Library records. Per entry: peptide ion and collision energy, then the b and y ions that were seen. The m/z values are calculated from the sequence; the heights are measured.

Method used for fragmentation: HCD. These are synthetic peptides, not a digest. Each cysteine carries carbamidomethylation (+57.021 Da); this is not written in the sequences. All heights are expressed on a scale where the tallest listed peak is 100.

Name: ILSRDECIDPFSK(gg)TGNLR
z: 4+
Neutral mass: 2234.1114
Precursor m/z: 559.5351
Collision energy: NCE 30
Peak m/z	INTENSITY %	Ion
175.119	9	y1
227.175	13	b2
288.203	2	y2
401.730	6	y6(2+)
402.246	4	y3
437.708	5	b7(2+)
445.246	13	y7(2+)
459.267	25	y4
518.780	5	y8(2+)
551.763	9	b9(2+)
560.315	65	y5
567.307	100	y9(2+)
624.820	13	y10(2+)
670.322	26	y16(3+)
708.016	25	y17(3+)
714.378	8	b6
802.453	13	y6
874.409	17	b7
889.485	39	y7
1036.553	11	y8
1102.520	8	b9
1133.606	9	y9
$$$$

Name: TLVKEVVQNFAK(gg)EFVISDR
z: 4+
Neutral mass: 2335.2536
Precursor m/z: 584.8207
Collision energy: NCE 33
Peak m/z	INTENSITY %	Ion
175.119	17	y1
215.139	24	b2
245.635	5	y4(2+)
290.146	5	y2
314.207	3	b3
377.178	65	y3
385.245	1	b7(2+)
442.302	2	b4
449.274	3	b8(2+)
490.262	100	y4
506.295	2	b9(2+)
554.293	5	y8(2+)
571.345	9	b5
579.830	2	b10(2+)
589.330	37	y5
589.812	9	y9(2+)
663.346	6	y10(2+)
670.413	31	b6
708.048	1	y17(3+)
720.367	4	y11(2+)
736.399	32	y6
769.482	22	b7
800.938	2	b13(2+)
865.441	30	y7
897.540	7	b8
947.987	2	y15(2+)
1011.583	6	b9
1107.579	8	y8
1178.616	6	y9
1229.689	3	b11
$$$$

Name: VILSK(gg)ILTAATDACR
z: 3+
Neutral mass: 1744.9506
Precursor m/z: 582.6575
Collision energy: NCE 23
Peak m/z	INTENSITY %	Ion
175.119	1	y1
213.160	39	b2
311.634	5	y5(2+)
326.244	7	b3
335.150	1	y2
347.153	3	y6(2+)
382.671	2	y7(2+)
406.187	7	y3
413.276	2	b4
433.195	8	y8(2+)
441.295	4	b7(2+)
489.737	3	y9(2+)
491.818	4	b8(2+)
521.214	15	y4
527.337	6	b9(2+)
562.856	6	b10(2+)
613.379	2	b11(2+)
622.261	33	y5
655.414	2	b5
667.348	7	y11(2+)
693.298	29	y6
710.864	24	y12(2+)
764.336	17	y7
767.406	100	y13(2+)
823.948	6	y14(2+)
865.383	19	y8
881.582	8	b7
978.467	5	y9
982.630	3	b8
1053.667	2	b9
1091.551	3	y10
1124.704	1	b10
$$$$

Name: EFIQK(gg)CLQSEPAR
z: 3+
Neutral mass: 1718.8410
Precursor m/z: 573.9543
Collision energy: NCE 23
Peak m/z	INTENSITY %	Ion
172.108	2	y3(2+)
175.119	3	y1
277.118	27	b2
280.145	3	y5(2+)
343.209	41	y3
344.175	6	y6(2+)
390.202	6	b3
400.717	7	y7(2+)
460.718	1	b6(2+)
472.251	17	y4
480.732	22	y8(2+)
517.260	6	b7(2+)
518.261	4	b4
559.283	100	y5
581.290	5	b8(2+)
601.801	68	y9(2+)
665.830	63	y10(2+)
687.342	54	y6
689.327	2	b10(2+)
722.372	60	y11(2+)
760.399	4	b5
773.372	2	b12(2+)
795.906	2	y12(2+)
800.426	11	y7
920.429	3	b6
960.457	5	y8
1033.514	3	b7
1202.595	1	y9
$$$$

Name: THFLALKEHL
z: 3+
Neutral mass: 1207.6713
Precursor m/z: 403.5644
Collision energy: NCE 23
Peak m/z	INTENSITY %	Ion
132.102	38	y1
239.114	68	b2
263.653	7	y4(2+)
269.161	13	y2
285.655	2	b5(2+)
320.195	10	y5(2+)
355.713	12	y6(2+)
386.182	23	b3
398.203	15	y3
412.255	11	y7(2+)
485.790	100	y8(2+)
499.266	25	b4
526.298	45	y4
539.296	55	b9(2+)
554.319	31	y9(2+)
570.303	42	b5
639.382	23	y5
683.388	5	b6
710.420	32	y6
811.482	5	b7
823.504	5	y7
$$$$

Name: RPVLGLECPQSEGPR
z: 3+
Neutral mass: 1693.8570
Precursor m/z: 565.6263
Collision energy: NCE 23
Peak m/z	INTENSITY %	Ion
254.161	1	b2
272.172	2	y2
318.713	6	b6(2+)
329.193	13	y3
353.230	3	b3
383.235	20	b7(2+)
385.693	90	y7(2+)
458.236	8	y4
463.250	32	b8(2+)
465.709	31	y8(2+)
466.314	6	b4
511.776	2	b9(2+)
523.335	11	b5
530.230	3	y9(2+)
545.268	28	y5
575.805	9	b10(2+)
619.322	5	b11(2+)
636.419	27	b6
671.825	1	y12(2+)
673.326	9	y6
683.843	3	b12(2+)
712.354	1	b13(2+)
765.462	56	b7
770.379	100	y7
925.492	43	b8
930.410	12	y8
1059.452	2	y9
$$$$

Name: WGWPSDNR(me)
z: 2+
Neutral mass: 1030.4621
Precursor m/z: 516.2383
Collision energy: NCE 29
Peak m/z	INTENSITY %	Ion
189.135	2	y1
244.108	10	b2
301.648	11	y5(2+)
303.178	15	y2
394.688	6	y6(2+)
418.204	2	y3
430.187	8	b3
505.237	5	y4
602.289	100	y5
788.369	6	y6
845.390	16	y7
$$$$

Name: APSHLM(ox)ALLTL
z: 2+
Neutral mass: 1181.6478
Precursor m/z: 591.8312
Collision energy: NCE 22
Peak m/z	INTENSITY %	Ion
132.102	10	y1
233.150	86	y2
346.234	13	y3
419.218	14	b8(2+)
459.318	1	y4
475.760	32	b9(2+)
506.272	2	b5
526.284	76	b10(2+)
530.355	2	y5
653.308	6	b6
724.345	6	b7
837.429	38	b8
950.513	100	b9
1051.560	13	b10
$$$$